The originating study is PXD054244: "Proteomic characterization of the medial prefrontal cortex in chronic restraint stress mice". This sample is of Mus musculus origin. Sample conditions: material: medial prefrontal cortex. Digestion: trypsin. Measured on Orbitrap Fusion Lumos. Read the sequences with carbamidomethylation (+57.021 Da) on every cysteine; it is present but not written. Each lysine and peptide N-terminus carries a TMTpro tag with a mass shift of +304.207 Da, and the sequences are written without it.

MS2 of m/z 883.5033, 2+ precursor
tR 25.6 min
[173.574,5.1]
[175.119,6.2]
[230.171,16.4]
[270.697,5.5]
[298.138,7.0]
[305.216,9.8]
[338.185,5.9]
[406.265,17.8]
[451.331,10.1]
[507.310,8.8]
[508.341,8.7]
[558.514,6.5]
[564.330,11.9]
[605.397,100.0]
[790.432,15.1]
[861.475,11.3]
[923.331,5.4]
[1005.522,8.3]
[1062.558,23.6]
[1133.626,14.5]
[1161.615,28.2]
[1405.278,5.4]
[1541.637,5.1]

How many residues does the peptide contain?
13 amino acid residues.

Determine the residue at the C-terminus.
K, that is, lysine.

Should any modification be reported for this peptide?
No, none to report.

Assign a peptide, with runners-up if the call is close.
TTGPEASGGVPGK (prob. 99%)

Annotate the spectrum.
- 605.397: y3
- 1161.615: b10
- 1062.558: b9
- 406.265: b1
- 790.432: b5
- 1133.626: a10
- 564.330: b3
- 861.475: b6
- 451.331: y1
- 305.216: cleaved tag
- 507.310: b2
- 508.341: y2
- 1005.522: b8

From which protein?
Copine-5 (Cpne5, E9Q1V2), residues 165 to 177.